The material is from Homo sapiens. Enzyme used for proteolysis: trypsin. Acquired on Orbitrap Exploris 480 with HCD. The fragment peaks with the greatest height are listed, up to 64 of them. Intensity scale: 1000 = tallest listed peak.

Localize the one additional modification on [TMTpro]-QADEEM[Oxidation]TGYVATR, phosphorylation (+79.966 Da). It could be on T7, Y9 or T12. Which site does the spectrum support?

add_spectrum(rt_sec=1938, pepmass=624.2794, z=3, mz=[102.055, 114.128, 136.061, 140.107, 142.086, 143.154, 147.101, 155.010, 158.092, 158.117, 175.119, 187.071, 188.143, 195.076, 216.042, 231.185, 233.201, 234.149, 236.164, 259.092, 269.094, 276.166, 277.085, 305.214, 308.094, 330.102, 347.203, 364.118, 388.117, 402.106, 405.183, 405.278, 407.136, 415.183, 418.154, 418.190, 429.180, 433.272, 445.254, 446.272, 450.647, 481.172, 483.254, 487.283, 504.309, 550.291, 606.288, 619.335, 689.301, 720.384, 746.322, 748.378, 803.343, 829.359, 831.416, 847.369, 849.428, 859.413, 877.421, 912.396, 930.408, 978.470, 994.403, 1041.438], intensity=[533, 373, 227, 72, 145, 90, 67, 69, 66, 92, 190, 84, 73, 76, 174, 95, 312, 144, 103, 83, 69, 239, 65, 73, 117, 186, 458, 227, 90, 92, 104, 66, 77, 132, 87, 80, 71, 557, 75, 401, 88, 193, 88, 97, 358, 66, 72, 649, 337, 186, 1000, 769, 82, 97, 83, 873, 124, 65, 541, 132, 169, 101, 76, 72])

Supporting ion data: y(5) at 689.301 and y(6) at 746.322. Fit: Y9, not T7. Ion evidence (y(2) at 276.166, y(3) at 347.203 and y(4) at 446.272) fits Y9, not T12. The modified residue is Y9: [TMTpro]-QADEEM[Oxidation]TGY[Phospho]VATR.

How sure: 0.99
Labelled peaks:
y(6)	746.322
y(7)	847.369
b(4)	748.378
b(3)	619.335
b(1)	433.272
b(5)	877.421
imm E	102.055
y(3)	347.203
y(4)	446.272
b(2)	504.309
y(5)	689.301
y(2)	276.166
y(1)	175.119
a(4)	720.384
imm Y(ph)	216.042
y(8)-CH4SO	930.408
y(7)-H2O++	415.183
a(5)	849.428
y(7)-H2O	829.359
b(2)-NH3	487.283
internal-TGY[Phospho]	402.106
internal-AD	187.071
internal-EE	259.092
y(8)	994.403
whole tag	305.214
a(1)	405.278
y(1)-NH3	158.092
b(5)-H2O	859.413
internal-EM[Oxidation]	277.085